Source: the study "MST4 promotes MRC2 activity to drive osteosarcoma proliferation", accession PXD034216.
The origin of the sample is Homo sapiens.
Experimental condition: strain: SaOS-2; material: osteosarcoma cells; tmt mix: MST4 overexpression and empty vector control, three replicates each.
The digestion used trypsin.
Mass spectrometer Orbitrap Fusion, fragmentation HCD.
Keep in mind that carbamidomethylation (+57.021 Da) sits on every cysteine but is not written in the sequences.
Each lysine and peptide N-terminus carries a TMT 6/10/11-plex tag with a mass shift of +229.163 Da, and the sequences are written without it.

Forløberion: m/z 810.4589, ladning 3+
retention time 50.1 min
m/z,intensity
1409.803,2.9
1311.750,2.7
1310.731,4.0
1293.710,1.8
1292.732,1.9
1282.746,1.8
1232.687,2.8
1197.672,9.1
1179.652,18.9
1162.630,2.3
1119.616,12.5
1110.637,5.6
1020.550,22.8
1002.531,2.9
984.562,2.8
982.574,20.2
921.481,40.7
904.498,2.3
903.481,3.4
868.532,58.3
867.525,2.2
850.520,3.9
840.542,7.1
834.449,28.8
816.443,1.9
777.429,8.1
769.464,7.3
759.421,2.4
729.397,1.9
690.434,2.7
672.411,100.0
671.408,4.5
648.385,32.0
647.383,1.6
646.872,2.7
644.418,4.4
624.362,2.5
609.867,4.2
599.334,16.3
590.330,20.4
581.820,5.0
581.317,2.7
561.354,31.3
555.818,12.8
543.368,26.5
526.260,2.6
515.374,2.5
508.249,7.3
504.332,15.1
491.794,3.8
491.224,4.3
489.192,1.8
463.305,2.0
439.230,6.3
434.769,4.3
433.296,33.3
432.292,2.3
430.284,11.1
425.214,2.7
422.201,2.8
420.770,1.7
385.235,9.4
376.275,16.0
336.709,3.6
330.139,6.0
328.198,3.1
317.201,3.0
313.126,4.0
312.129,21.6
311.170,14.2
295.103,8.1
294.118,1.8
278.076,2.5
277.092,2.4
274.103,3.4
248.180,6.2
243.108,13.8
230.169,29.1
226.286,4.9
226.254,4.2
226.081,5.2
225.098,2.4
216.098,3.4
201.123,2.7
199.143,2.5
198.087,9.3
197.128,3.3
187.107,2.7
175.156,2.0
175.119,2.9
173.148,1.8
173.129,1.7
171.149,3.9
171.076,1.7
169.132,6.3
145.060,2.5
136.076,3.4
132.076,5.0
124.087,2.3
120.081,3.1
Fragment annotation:
  376.275 y1+
  433.296 y2+
  504.332 y3+
  561.354 y4+
  648.385 y5+
  777.429 y6+
  834.449 y7+
  921.481 y8+
  1020.550 y9+
  1119.616 y10+
  317.201 b1+
  430.284 b2+
  543.368 b3+
  672.411 b4+
  769.464 b5+
  868.532 b6+
  982.574 b7+
  1110.637 b8+
  1197.672 b9+
  1409.803 b11+
  759.421 y6-H2O+
  816.443 y7-H2O+
  1002.531 y9-H2O+
  850.520 b6-H2O+
  1179.652 b9-H2O+
  1292.732 b10-H2O+
  1293.710 b10-NH3+
  515.374 a3+
  644.418 a4+
  840.542 a6+
  145.060 internal SG
  169.132 internal PV-CO
  171.149 internal VV-CO
  173.129 internal SI-CO
  187.107 internal VS
  197.128 internal PV
  198.087 internal QS-H2O
  199.143 internal VV
  201.123 internal SI
  216.098 internal QS
  243.108 internal NQ
  274.103 internal SGE
  311.170 internal PVN
  312.129 internal NQS-H2O
  330.139 internal NQS
  439.230 internal PVNQ
  526.260 internal PVNQS
  230.169 tag ion
Match: SLIEPVNQSIVVSGESGAGK, 0.99
Explained intensity: 76% | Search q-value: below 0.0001 | From protein: Unconventional myosin-XIX (MYO19, Q96H55) | Species: Homo sapiens